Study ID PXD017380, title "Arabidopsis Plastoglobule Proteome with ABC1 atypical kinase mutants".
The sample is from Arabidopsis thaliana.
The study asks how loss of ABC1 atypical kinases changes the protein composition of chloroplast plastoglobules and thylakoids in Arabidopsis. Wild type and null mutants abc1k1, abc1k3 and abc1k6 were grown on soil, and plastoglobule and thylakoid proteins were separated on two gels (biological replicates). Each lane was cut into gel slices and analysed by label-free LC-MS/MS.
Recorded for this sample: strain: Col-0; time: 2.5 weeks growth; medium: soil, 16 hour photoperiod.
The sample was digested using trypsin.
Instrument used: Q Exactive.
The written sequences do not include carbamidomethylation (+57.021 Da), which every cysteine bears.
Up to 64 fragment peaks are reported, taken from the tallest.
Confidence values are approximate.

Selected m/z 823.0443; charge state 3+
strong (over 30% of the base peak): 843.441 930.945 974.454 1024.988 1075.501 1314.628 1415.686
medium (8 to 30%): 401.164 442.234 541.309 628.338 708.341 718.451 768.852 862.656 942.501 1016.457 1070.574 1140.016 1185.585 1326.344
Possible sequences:
#1 TSETTSSQTETEDQVSQSVTGHK | 99%
Mass error: +4.7 ppm
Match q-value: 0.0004
Residues whose order the peaks leave open: T1-S2, S7-E10, S16-Q17, T20-K23
Explained peaks: y4 = 442.23, y5 = 541.31, y6 = 628.34, y8 = 843.44, y9 = 942.50, y10 = 1070.57, y11 = 1185.59, y12 = 1314.63, y13 = 1415.69, y13++ = 708.34, y17++ = 930.95, y18++ = 974.45, y19++ = 1024.99, y20++ = 1075.50, y21++ = 1140.02, y19-NH3++ = 1016.46, b4-H2O = 401.16